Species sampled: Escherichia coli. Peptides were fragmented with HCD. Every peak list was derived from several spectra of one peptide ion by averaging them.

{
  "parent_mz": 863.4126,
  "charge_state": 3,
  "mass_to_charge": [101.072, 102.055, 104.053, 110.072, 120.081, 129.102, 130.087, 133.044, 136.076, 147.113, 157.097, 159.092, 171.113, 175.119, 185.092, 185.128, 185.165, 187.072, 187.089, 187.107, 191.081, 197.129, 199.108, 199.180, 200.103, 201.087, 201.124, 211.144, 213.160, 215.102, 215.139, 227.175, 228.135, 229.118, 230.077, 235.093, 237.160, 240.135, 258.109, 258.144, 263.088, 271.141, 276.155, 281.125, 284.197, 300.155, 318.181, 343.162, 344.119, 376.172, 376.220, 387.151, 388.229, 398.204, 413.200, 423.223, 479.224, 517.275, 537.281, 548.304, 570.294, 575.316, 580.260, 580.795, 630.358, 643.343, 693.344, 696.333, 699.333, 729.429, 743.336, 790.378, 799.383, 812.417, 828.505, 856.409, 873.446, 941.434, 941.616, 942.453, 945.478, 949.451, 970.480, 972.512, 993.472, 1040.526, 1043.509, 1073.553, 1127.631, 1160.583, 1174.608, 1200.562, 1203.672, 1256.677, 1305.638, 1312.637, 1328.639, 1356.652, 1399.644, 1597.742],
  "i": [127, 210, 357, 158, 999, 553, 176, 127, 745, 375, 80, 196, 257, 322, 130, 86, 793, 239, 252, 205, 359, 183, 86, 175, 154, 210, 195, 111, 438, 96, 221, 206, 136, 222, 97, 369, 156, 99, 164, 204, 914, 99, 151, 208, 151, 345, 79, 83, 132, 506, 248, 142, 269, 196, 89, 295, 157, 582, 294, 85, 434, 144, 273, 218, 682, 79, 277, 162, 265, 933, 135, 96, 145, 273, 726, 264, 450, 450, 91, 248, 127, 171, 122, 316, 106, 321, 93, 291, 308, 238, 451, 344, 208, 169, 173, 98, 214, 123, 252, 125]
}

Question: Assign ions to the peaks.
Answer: 147.113 (y1), 276.155 (y2), 423.223 (y3), 570.294 (y4), 699.333 (y5), 812.417 (y6), 1040.526 (y8), 1200.562 (y9), 1328.639 (y10), 1399.644 (y11), 1597.742 (y13), 799.383 (y13^2), 856.409 (y14^2), 263.088 (b2), 376.172 (b3), 693.344 (b6), 129.102 (y1-18), 130.087 (y1-17), 258.144 (y2-18), 398.204 (y6-17^2), 235.093 (a2), 284.197 (ILG internal), 318.181 (LGF internal), 101.072 (imm Q), 102.055 (imm E), 104.053 (imm M), 120.081 (imm F), 133.044 (imm C(cam))

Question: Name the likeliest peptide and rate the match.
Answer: MMILGFPSNPTAQC(cam)VELEFFEK (high, 99%)

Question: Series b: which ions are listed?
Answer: b2, b3 and b6.

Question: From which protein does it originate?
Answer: Glutamate-pyruvate aminotransferase AlaC (alaC, P77434), residues 174 to 195.

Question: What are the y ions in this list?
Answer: y1, y2, y3, y4, y5, y6, y8, y9, y10, y11, y13 and y14.

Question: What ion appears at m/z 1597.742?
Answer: m/z 1597.742: y13, the last 13 residues (PTAQCVELEFFEK), charge 1+.